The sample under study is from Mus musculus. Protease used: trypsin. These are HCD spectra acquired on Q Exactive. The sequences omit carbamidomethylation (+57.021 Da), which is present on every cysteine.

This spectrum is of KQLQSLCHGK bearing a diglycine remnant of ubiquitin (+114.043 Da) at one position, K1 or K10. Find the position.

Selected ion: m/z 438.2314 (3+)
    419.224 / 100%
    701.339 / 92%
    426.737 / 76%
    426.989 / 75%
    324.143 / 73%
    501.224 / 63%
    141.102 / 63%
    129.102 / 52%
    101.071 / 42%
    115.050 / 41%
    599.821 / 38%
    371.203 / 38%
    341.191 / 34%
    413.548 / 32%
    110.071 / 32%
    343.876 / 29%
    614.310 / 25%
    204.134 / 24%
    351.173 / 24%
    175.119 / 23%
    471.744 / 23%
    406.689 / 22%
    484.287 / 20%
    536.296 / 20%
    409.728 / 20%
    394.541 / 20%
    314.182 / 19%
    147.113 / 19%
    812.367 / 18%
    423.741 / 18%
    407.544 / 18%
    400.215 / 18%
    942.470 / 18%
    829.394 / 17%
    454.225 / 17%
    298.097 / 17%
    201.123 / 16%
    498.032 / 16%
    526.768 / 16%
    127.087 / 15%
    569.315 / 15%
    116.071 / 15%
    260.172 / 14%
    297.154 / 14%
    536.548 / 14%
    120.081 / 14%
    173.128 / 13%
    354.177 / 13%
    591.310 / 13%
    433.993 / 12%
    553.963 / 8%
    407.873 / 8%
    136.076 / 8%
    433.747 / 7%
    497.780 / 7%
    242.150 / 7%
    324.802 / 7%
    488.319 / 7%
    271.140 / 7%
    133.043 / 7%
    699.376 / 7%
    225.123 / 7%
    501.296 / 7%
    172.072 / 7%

Site assignment: K1 (K[GG]QLQSLCHGK). Ion evidence (b2 at 371.203, y4 at 501.224 and y6 at 701.339) fits K1, not K10.

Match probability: 99%
Peak identities:
y1 147.113
y2 204.134
y3 341.191
y4 501.224
y5 614.310
y6 701.339
y6++ 351.173
y7 829.394
y8 942.470
y8++ 471.744
b2 371.203
b3 484.287
b5 699.376
y1-H2O 129.102
y7-NH3 812.367
y7-NH3++ 406.689
y9-H2O++ 526.768
b2-NH3 354.177
imm(Q) 101.071
imm(H) 110.071
imm(C(cam)) 133.043